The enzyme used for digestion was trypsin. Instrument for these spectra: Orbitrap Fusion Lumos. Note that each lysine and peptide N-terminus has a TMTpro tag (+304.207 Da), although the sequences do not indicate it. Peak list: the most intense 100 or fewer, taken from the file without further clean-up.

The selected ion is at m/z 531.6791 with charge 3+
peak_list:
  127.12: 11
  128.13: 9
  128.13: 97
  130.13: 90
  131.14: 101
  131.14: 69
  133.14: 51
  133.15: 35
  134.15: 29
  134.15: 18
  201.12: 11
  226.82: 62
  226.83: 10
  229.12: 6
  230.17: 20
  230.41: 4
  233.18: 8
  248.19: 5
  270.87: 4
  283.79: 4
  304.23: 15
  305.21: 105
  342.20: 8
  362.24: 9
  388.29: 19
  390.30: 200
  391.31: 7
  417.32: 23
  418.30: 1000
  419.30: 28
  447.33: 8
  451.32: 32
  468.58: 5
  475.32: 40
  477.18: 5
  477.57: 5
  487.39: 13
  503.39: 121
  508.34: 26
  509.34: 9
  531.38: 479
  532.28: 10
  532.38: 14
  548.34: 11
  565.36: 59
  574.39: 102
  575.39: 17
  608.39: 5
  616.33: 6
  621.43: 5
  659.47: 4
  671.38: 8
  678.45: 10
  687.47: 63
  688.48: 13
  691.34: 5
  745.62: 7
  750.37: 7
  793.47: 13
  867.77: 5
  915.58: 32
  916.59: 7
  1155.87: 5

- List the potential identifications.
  {"GIVLLDINK": "almost certain"}

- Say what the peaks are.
  y(1): 451.32
y(2): 565.36
y(3): 678.45
y(4): 793.47
b(1): 362.24
b(2): 475.32
b(3): 574.39
b(4): 687.47
b(6): 915.58
y(2)-NH3: 548.34
a(2): 447.33
a(4): 659.47
whole tag: 305.21
reporter: 127.12
reporter: 128.13
reporter: 128.13
reporter: 130.13
reporter: 131.14
reporter: 131.14
reporter: 133.14
reporter: 133.15
reporter: 134.15
reporter: 134.15
b(3)+i: 575.39
b(4)+i: 688.48
b(6)+i: 916.59

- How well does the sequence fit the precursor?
  Calc. m/z 531.6792, error -0.2 ppm.

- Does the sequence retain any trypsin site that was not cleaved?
  It has none.

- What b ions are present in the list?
  b1, b2, b3, b4 and b6.